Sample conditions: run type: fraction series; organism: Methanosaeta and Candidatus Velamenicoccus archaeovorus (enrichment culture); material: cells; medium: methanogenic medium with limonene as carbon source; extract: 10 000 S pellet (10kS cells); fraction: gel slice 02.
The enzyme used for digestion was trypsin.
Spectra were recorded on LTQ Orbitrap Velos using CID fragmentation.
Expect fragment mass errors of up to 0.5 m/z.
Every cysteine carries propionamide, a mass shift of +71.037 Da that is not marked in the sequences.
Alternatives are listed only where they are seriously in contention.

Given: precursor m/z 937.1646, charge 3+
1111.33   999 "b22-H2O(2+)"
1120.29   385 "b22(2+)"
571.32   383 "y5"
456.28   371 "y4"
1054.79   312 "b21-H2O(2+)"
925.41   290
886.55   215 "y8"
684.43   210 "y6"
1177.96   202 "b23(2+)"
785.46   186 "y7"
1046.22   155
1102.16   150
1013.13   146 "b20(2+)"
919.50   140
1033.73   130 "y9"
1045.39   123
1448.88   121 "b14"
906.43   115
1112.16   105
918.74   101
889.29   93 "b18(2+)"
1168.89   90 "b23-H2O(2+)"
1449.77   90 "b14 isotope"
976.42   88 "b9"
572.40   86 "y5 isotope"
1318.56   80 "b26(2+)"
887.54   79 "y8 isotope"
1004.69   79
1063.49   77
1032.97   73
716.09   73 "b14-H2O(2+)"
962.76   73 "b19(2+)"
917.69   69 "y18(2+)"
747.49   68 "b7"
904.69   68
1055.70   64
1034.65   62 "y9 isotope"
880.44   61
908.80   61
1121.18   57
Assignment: STLFNALTQSGQTVSAGLFTTLDPLAR (high)
Calculated mass: 2808.4658 Da
Explained intensity: 73%
Cleavages seen: 10 of 26
Measured neutral mass: 2808.472 Da